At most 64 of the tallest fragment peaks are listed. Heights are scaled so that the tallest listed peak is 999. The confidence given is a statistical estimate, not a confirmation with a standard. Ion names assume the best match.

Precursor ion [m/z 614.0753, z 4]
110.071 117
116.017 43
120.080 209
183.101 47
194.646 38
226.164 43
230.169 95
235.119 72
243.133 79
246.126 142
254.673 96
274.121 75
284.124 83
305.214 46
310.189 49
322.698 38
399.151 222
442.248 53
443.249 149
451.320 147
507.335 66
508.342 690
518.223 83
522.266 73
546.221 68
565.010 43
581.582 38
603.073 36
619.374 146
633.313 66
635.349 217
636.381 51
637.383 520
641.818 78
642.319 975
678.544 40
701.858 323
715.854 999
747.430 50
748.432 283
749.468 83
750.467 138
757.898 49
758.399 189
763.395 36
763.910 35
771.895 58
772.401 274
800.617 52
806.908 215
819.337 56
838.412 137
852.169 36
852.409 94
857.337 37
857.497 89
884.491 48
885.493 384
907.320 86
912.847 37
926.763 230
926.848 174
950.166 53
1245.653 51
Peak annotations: 110.071 immonium H | 120.080 immonium F | 226.164 y1²⁺ | 235.119 internal-HP | 243.133 internal-LE | 246.126 internal-LC[+57.0215]-CO | 254.673 y2²⁺ | 274.121 internal-LC[+57.0215] | 284.124 internal-PGE | 305.214 intact tag | 310.189 y3-H2O²⁺ | 399.151 internal-PGED | 443.249 b5²⁺ | 451.320 y1 | 508.342 y2 | 522.266 b2 | 546.221 internal-PGEDF | 619.374 y3-H2O | 633.313 b9-H2O²⁺ | 635.349 b3 | 637.383 y3 | 642.319 b9²⁺ | 715.854 b10²⁺ | 748.432 b4 | 750.467 y4 | 763.395 b11-H2O²⁺ | 772.401 b11²⁺ | 852.409 b12²⁺ | 857.497 a5 | 885.493 b5
What it could be: {"[+304.2071]-C[+57.0215]GILHPGEDFLC[+57.0215]LEGK[+304.2071]": 0.50, "[+304.2071]-C[+57.0215]GIIHPGEDFLC[+57.0215]LEGK[+304.2071]": 0.50}
These differ only by I and L, which have the same mass.
Neutral mass: 2452.272 Da

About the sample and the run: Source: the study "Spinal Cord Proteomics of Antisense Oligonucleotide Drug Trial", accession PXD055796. Species of origin: Homo sapiens. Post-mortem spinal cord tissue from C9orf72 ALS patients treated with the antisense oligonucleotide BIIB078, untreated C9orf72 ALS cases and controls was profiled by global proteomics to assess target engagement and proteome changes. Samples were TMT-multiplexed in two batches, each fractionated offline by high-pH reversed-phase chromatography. Urea lysis, LysC/trypsin digestion, HLB desalting, TMT labelling with a pooled internal standard per batch, high-pH reversed-phase offline fractionation, nano C18 180-min gradient, data-dependent HCD MS/MS on Orbitrap Astral. Sample conditions: run type: fraction series; material: spinal cord tissue; extract: high-pH reversed-phase peptide fraction; fraction: 86. The protease used was trypsin. The spectra come from Orbitrap Astral, and fragmentation was by HCD.